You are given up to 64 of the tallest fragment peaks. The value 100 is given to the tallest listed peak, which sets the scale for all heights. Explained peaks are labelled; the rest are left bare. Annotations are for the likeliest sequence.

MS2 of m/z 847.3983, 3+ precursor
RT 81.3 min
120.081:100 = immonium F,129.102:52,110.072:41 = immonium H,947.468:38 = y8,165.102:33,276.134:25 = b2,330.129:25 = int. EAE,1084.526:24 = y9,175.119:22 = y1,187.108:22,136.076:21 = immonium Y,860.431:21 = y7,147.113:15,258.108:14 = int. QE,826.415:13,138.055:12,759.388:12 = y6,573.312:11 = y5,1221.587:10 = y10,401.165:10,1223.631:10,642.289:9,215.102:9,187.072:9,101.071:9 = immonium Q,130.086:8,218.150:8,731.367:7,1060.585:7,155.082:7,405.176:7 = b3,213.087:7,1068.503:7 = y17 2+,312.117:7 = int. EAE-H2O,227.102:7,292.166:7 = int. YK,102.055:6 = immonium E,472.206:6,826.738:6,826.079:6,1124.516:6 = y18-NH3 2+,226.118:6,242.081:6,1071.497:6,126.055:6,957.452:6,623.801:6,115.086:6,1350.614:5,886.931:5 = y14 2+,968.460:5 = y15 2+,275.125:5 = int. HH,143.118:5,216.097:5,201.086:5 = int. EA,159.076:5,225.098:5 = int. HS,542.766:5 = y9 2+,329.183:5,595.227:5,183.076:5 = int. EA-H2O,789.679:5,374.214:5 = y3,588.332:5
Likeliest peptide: FQEAEYKFFEHHSTWAQAQR - confident
Theoretical neutral mass: 2539.1669 Da; Precursor mass error: +2.4 ppm; Bond coverage: 12 of 19; From protein: C-type mannose receptor 2 (MRC2, Q9UBG0); Protein's organism: Homo sapiens

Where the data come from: Origin (species): Homo sapiens. Recorded for this sample: material: primary fibroblasts; treatment: untreated control; extract: cytoplasmic fraction; method: LC-MS/MS data-dependent, Q Exactive, label-free. Protein cleavage by trypsin. Fragment ions were generated by HCD.